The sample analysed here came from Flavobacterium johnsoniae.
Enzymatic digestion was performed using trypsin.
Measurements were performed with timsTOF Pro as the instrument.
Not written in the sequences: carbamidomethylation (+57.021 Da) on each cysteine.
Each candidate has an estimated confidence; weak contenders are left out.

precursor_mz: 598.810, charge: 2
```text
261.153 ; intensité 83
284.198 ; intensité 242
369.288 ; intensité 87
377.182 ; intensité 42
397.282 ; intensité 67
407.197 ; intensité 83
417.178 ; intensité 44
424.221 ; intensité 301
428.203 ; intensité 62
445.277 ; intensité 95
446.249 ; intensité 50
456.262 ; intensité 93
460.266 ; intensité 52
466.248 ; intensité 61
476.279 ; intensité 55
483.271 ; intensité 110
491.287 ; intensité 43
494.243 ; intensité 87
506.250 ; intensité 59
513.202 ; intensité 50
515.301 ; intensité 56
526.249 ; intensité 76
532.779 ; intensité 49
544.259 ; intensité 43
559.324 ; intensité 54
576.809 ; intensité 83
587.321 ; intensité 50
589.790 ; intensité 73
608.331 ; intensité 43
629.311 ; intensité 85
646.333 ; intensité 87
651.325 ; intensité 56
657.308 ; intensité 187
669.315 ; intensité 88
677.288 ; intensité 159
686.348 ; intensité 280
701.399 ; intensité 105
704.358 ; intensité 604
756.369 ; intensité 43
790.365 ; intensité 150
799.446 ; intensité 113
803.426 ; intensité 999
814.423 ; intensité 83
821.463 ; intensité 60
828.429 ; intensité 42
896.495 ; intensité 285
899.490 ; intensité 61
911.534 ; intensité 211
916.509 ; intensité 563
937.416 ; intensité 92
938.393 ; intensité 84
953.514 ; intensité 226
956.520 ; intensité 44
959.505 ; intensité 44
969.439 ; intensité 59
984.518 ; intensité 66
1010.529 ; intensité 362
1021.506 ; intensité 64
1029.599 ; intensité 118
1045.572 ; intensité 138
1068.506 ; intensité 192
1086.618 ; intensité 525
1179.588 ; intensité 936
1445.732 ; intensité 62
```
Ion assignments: 261.153: y2, 424.221: y3, 686.348: y5, 799.446: y6, 896.495: y7, 953.514: y8, 1010.529: y9, 407.197: y3-NH3, 669.315: y5-NH3
Assignment: WGGPIYVYNK, probability 0.99
Elemental formula: C59H81N13O14 | Theoretical neutral mass: 1195.6026 Da | Intensity explained: 19% | Bond coverage: 7 of 9 | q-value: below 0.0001 | Protein match: Uncharacterized conserved protein YdeI, YjbR/CyaY-like superfamily, DUF1801 family (SAMN05444388_10657, A0A1M5PUD6) | Species: Flavobacterium johnsoniae | Precursor neutral mass: 1195.605 Da